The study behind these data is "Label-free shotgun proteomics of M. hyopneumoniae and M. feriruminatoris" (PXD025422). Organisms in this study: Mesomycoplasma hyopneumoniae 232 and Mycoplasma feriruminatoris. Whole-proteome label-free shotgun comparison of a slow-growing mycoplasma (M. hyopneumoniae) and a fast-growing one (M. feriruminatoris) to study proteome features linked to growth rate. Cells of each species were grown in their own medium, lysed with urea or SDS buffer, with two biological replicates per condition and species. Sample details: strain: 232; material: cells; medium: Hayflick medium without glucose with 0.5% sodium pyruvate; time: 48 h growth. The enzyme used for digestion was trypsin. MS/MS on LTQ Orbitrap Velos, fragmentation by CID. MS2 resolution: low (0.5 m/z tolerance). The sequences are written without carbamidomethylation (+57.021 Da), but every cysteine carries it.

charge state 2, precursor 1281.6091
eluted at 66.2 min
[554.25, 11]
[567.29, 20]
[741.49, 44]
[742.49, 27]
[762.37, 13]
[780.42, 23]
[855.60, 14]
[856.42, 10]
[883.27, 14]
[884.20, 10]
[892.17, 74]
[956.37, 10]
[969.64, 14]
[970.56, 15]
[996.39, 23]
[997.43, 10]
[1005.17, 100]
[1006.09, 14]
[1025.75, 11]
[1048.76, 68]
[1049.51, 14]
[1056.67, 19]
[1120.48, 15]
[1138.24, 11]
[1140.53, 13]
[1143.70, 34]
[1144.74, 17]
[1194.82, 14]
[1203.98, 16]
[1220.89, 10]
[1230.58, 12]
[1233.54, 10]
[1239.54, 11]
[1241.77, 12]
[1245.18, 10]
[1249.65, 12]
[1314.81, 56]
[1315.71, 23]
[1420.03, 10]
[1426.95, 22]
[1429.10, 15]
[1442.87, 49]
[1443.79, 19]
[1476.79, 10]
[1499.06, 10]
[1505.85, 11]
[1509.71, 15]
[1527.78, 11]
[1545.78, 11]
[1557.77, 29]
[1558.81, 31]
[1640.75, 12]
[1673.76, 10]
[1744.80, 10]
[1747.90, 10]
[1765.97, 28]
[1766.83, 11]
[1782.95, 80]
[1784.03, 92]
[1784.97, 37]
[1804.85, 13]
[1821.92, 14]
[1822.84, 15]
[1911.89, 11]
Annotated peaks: y7 (741.49), y8 (855.60), y9 (969.64), y10 (1056.67), y11 (1143.70), y13 (1314.81), y14 (1442.87), y15 (1557.77), y17 (1782.95), y17^2 (892.17), y18 (1911.89), y19^2 (1005.17), y20^2 (1048.76), b5 (554.25), b7 (780.42), b10 (1120.48), b17 (1821.92), y17-NH3 (1765.97), y22-H2O^2 (1194.82), b7-H2O (762.37), b11-H2O (1230.58), b17-NH3 (1804.85), y7 M+1 (742.49), y8 M+1 (856.42), y11 M+1 (1144.74), y13 M+1 (1315.71), y14 M+1 (1443.79), y15 M+1 (1558.81), y17-NH3 M+1 (1766.83), y17 M+1 (1784.03), b17 M+1 (1822.84)
Best candidate: GVYFSPEPQDQGNSSNNPSVITPK
P(correct): 99%
Mods: none | Mass error: +0.1 ppm | Bond coverage: 12 of 23 | Protein: DUF31 domain-containing protein (mhp367, Q600T7) | Location: 430-453 | Neutral mass: 2561.204 Da | Residues whose order the peaks leave open: G1-F4, P8-Q9, G12-N13, P18-K24